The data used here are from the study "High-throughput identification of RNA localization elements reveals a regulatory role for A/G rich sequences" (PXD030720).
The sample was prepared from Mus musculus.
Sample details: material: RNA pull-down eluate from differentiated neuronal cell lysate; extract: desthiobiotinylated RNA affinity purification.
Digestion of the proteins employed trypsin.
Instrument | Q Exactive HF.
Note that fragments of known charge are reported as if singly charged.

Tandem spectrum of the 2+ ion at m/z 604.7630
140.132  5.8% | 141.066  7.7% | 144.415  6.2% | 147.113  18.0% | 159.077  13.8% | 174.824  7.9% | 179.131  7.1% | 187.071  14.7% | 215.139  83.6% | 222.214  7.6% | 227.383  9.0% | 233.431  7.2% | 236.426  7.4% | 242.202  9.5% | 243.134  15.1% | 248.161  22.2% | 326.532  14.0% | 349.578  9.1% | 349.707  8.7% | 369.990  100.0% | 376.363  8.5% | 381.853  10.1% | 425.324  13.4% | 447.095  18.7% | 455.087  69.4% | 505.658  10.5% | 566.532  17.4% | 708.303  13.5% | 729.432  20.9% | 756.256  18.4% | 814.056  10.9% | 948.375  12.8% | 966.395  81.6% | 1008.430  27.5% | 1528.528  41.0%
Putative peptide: LEEEEDSETK (0.90)
Molecular formula: C48H77N11O25; Share of listed intensity explained: 33%; Species: Mus musculus; Order taken from the database: L1-E2, E5-E8
Explained peaks:
- 215.139: a(2)
- 966.395: y(8)
- 248.161: y(2)
- 147.113: y(1)
- 243.134: b(2)
- 708.303: y(6)
- 948.375: y(8)-H2O